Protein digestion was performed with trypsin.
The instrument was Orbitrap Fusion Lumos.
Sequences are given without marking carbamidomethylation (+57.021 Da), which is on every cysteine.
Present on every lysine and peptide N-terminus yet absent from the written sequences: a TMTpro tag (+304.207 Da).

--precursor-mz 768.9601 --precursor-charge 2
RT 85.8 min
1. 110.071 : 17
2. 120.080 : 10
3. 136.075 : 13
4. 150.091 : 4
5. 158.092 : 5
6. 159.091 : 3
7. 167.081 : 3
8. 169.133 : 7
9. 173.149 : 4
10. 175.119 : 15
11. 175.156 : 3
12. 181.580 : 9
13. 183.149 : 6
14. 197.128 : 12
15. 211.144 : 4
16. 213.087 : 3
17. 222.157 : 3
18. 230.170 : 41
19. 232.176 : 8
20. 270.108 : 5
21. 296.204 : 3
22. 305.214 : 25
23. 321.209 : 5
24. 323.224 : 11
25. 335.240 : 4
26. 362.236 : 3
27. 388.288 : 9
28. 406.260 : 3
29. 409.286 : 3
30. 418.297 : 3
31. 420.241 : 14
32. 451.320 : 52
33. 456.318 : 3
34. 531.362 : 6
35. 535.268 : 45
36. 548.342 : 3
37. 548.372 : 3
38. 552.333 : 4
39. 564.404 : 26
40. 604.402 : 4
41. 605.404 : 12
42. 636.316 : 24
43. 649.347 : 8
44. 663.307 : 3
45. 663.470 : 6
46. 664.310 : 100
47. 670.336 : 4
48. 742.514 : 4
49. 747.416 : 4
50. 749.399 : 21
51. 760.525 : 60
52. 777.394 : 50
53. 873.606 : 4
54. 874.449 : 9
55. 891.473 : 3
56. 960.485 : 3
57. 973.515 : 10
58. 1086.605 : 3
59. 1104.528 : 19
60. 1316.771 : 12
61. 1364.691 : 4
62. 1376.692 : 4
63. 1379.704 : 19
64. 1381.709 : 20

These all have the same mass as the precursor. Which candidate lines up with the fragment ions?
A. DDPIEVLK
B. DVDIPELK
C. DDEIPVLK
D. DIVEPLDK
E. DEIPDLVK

C: DDEIPVLK. b and y ions that find a matching peak: 8 for A, 6 for B, 12 for C, 3 for D and 5 for E.

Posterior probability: 0.99
Labelled peaks: 169.133 = PV-CO internal | 183.149 = IP-CO internal | 197.128 = PV internal | 211.144 = IP internal | 305.214 = cleaved tag | 420.241 = b1 | 451.320 = y1 | 535.268 = b2 | 564.404 = y2 | 636.316 = a3 | 663.470 = y3 | 664.310 = b3 | 742.514 = y4-H2O | 749.399 = a4 | 760.525 = y4 | 777.394 = b4 | 873.606 = y5 | 874.449 = b5 | 973.515 = b6 | 1086.605 = b7